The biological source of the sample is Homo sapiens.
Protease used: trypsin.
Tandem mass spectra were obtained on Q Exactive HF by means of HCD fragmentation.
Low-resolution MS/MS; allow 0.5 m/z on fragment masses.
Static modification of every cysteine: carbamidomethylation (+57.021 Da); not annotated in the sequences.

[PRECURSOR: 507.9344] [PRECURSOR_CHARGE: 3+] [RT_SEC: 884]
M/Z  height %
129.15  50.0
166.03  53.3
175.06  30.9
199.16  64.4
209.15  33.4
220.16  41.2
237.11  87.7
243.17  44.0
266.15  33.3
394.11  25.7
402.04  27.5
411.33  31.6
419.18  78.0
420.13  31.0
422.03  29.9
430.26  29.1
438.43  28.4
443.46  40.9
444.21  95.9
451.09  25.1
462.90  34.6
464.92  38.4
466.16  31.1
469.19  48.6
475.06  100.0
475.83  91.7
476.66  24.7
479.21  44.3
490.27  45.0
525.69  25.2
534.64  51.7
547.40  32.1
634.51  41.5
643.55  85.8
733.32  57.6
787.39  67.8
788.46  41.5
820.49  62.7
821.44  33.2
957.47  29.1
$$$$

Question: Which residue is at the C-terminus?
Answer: That is arginine (R).

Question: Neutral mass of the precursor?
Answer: It is 1520.781 Da, since (m/z − 1.00728) × 3 gives that value.

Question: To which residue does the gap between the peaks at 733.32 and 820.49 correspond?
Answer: That is a gap of 87.17, so it matches serine (S) (residue mass 87.03).

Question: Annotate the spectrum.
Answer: y1 at 175.06, a2 at 209.15, b2 at 237.11, y3 at 419.18, y3 M+1 at 420.13, y12 3+ at 475.06, y8 2+ at 479.21, y4 at 547.40, y11 2+ at 643.55, y6 at 733.32, y7 at 820.49, y7 M+1 at 821.44, y8 at 957.47

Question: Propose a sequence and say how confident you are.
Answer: VHSLQHSGEKPFR, probability 99%

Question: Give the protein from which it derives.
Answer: Zinc finger protein 652 (ZNF652, Q9Y2D9), residues 374 to 386 (shared; other genes: 1).

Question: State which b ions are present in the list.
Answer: b2.